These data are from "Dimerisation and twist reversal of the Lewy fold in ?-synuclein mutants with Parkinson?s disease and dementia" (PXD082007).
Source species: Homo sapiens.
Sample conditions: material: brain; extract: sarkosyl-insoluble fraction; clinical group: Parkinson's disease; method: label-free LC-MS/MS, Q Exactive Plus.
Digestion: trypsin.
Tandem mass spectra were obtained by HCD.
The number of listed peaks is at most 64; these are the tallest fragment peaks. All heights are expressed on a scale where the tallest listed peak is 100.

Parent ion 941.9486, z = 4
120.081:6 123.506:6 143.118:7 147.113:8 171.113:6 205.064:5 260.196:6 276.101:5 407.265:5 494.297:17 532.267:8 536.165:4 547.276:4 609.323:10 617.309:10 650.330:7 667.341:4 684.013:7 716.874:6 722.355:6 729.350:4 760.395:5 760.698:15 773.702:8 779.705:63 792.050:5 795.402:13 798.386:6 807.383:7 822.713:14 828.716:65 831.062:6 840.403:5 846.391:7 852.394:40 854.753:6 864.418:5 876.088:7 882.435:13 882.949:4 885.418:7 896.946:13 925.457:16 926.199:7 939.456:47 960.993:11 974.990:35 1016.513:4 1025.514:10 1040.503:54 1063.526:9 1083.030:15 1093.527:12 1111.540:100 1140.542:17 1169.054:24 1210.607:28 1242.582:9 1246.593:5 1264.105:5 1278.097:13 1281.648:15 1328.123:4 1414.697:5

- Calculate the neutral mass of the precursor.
  Mass (neutral) 3763.765 Da, computed as (m/z − 1.00728) × 4.

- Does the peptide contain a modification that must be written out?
  Yes - carbamidomethylation on C16 and oxidation on M24.

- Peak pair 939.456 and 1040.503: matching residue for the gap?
  The gap is 101.047, which matches threonine (T), residue mass 101.048.

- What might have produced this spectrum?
  ADRAGVLAGHDNRVSC(cam)LGVTDDGM(ox)AVATGSWDSFLK (99%)

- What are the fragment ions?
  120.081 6 imm F
123.506 6 n/a
143.118 7 int. LG-CO
147.113 8 y1
171.113 6 int. LG
205.064 5 int. GM(ox)
260.196 6 y2
276.101 5 int. GM(ox)A
407.265 5 y3
494.297 17 y4
532.267 8 b11^2
536.165 4 n/a
547.276 4 n/a
609.323 10 y5
617.309 10 b18^3
650.330 7 b19^3
667.341 4 b13^2
684.013 7 b20^3
716.874 6 b14^2
722.355 6 b21^3
729.350 4 n/a
760.395 5 b15^2
760.698 15 b22^3
773.702 8 n/a
779.705 63 b23^3
792.050 5 n/a
795.402 13 y6
798.386 6 n/a
807.383 7 n/a
822.713 14 n/a
828.716 65 b24^3
831.062 6 n/a
840.403 5 b16^2
846.391 7 n/a
852.394 40 b25^3
854.753 6 n/a
864.418 5 y7-H2O
876.088 7 n/a
882.435 13 y7
882.949 4 n/a
885.418 7 b26^3
896.946 13 b17^2
925.457 16 b18^2
926.199 7 n/a
939.456 47 y8
960.993 11 n/a
974.990 35 b19^2
1016.513 4 b20-H2O^2
1025.514 10 b20^2
1040.503 54 y9
1063.526 9 b11
1083.030 15 b21^2
1093.527 12 y10-H2O
1111.540 100 y10
1140.542 17 b22^2
1169.054 24 b23^2
1210.607 28 y11
1242.582 9 n/a
1246.593 5 n/a
1264.105 5 n/a
1278.097 13 b25^2
1281.648 15 y12
1328.123 4 n/a
1414.697 5 n/a

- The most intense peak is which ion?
  The peak at m/z 1111.540 is assigned to y10, which represents the last 10 residues (ATGSWDSFLK), charge 1+.

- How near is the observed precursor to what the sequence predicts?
  Calculation gives m/z 941.9493, hence an error of -0.8 ppm.

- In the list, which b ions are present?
  b11, b13, b14, b15, b16, b17, b18, b19, b20, b21, b22, b23, b24, b25 and b26.